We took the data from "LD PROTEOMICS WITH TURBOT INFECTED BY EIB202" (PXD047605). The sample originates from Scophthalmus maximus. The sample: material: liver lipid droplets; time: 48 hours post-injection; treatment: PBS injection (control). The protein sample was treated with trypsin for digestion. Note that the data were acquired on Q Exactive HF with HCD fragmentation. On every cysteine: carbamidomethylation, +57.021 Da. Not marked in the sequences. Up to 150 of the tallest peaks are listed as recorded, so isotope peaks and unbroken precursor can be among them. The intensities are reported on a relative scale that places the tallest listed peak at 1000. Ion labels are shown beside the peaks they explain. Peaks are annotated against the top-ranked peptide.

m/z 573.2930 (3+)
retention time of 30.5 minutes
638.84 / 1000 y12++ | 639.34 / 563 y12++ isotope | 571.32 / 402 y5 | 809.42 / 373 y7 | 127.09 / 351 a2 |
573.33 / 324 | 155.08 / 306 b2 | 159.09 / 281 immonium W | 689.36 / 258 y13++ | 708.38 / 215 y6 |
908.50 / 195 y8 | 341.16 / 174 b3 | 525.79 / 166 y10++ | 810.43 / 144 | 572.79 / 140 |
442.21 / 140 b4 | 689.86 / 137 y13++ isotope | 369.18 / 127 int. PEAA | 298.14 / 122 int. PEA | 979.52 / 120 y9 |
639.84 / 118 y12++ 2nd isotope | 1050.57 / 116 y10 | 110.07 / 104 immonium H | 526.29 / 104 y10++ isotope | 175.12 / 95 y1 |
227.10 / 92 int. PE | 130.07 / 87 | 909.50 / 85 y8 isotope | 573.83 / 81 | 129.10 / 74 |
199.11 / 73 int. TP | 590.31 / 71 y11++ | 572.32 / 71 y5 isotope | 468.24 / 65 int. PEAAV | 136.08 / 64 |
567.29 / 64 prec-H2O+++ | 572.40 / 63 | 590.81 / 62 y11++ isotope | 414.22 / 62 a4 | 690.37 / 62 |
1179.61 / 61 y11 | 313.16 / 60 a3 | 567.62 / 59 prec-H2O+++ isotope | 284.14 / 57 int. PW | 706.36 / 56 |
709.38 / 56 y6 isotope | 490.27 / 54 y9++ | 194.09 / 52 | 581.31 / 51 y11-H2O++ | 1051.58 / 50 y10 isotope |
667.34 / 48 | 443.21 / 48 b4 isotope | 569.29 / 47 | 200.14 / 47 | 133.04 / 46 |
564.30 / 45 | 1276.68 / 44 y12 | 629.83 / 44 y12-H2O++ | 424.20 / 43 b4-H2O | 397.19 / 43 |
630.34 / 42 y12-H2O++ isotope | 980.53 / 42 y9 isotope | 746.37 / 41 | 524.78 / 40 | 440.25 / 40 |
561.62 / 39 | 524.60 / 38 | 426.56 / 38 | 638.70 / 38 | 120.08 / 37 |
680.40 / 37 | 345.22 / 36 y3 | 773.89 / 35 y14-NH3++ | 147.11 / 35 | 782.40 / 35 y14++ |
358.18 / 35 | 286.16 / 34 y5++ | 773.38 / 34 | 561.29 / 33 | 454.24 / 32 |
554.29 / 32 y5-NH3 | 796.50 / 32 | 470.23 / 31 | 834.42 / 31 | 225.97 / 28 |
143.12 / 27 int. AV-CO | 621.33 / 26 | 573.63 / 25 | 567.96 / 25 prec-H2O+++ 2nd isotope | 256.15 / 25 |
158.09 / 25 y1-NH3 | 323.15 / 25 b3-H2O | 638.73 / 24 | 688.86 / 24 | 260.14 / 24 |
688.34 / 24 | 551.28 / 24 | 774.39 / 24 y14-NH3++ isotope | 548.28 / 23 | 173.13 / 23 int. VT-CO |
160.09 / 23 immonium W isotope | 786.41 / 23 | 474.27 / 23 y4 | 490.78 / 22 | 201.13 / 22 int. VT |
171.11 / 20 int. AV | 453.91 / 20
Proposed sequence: GPWTPEAAVTHPEAVR (very strong)
PTMs: none | Molecular formula: C77H116N22O23 | Theoretical neutral mass: 1716.8584 Da | Error: -0.7 ppm | Explained intensity: 76% | Measured neutral mass: 1716.857 Da | Cleavage: one end was not made by the enzyme | Residues the ladder does not order: G1-P2, A14-V15